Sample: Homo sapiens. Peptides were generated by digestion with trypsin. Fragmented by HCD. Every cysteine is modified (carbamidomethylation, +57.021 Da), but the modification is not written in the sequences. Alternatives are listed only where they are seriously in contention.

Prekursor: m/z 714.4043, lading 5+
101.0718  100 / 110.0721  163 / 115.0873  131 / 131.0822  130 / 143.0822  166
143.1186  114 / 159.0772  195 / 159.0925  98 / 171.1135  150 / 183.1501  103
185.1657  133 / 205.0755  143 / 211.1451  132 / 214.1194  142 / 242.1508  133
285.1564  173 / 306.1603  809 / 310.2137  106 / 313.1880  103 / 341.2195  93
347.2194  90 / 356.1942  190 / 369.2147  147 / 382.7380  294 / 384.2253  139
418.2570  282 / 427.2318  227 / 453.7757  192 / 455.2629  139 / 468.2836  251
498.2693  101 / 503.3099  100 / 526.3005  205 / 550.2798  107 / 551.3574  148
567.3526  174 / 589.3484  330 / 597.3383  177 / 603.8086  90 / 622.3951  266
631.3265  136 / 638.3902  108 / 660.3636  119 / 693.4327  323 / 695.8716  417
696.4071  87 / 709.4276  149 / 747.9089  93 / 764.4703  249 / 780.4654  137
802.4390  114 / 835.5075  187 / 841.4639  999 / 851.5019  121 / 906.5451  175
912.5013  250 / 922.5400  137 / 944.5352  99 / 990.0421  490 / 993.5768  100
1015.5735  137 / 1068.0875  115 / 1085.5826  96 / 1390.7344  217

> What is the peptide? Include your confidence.
ASPLVVAAAAAAAVAAQGVPQHLLPPFHAPLPIDMR (firm, 99%)

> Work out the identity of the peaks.
y7 = 841.4639 | y2 = 306.1603 | y17++ = 990.0421 | y12++ = 695.8716 | PQHLL internal = 589.3484 | b5 = 468.2836 | y8 = 912.5013 | y12 = 1390.7344 | b2 = 159.0772 | AQGV internal = 356.1942 | b6 = 567.3526 | QGV internal = 285.1564 | AA internal = 143.0822 | Imm-H = 110.0721 | VA internal = 171.1135 | b8 = 709.4276 | PLVVAA internal = 551.3574 | b4 = 369.2147 | AAA internal = 214.1194 | b9 = 780.4654 | b11 = 922.5400 | y5 = 631.3265 | VAA internal = 242.1508 | PL internal = 211.1451 | AA-CO internal = 115.0873 | a2 = 131.0822 | b10 = 851.5019 | y17+++ = 660.3636 | y19++ = 1068.0875 | y22+++ = 802.4390 | VA-CO internal = 143.1186 | b7 = 638.3902 | PPFHA internal = 550.2798 | PLV internal = 310.2137 | VAAA internal = 313.1880 | PL-CO internal = 183.1501 | Imm-Q = 101.0718 | b12 = 993.5768 | a4 = 341.2195

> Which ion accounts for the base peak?
The peak at m/z 841.4639 is y7: the last 7 residues (PLPIDMR), charge 1+.

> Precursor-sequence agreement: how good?
The expected m/z is 714.3982, making the error +8.5 ppm.

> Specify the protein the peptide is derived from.
Zinc finger protein GLI2 (GLI2, P10070), residues 32 to 67.